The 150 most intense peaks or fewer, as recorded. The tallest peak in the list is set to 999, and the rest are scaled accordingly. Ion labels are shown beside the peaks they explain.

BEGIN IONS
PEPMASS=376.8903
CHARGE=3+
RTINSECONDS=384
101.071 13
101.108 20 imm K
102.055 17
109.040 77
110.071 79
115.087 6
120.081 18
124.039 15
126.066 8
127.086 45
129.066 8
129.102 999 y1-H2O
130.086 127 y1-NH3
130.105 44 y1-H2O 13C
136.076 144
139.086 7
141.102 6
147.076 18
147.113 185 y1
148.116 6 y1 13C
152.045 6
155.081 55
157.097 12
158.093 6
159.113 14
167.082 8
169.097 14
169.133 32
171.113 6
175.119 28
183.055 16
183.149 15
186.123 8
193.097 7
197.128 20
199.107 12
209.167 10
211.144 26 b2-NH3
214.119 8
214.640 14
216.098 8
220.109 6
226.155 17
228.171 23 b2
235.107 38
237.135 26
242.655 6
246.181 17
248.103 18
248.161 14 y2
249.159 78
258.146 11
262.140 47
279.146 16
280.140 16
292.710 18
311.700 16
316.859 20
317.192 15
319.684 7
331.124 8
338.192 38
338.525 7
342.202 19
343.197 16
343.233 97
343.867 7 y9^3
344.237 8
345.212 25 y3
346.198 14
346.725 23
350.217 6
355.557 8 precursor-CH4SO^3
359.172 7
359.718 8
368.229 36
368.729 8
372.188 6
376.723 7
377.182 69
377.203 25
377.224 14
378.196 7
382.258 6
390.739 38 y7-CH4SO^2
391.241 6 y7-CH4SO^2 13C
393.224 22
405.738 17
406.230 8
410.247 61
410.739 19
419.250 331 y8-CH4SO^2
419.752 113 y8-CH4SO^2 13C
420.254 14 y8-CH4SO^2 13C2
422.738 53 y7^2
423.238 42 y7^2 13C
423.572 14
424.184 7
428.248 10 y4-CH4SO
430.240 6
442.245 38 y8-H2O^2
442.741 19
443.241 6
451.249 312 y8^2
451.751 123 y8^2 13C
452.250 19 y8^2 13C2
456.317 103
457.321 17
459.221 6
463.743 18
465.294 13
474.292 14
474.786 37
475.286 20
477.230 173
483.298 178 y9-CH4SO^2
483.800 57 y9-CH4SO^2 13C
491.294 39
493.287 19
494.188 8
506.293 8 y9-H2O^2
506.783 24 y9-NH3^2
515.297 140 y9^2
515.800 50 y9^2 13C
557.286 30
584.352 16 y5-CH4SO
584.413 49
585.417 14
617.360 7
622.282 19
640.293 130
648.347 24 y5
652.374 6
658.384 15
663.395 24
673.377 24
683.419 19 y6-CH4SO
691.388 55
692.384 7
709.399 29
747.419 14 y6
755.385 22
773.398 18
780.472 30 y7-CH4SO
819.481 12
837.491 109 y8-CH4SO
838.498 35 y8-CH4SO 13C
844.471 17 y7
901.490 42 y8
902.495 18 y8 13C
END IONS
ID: VKGPVRM(+15.99)PTK (99%)
Chemical formula: C49H89N15O13S; Precursor mass error: +0.5 ppm; Source protein: Small ribosomal subunit protein uS10 (RPS20, P60866); Residues: 50-59; Taxon: Homo sapiens; Stretches of unproven order: R6-M7

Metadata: The origin of the sample is Homo sapiens. Sample details: material: right atrium biopsy; clinical group: mitral valve regurgitation; fraction: 11. Digest: trypsin. Acquired on Q Exactive with HCD.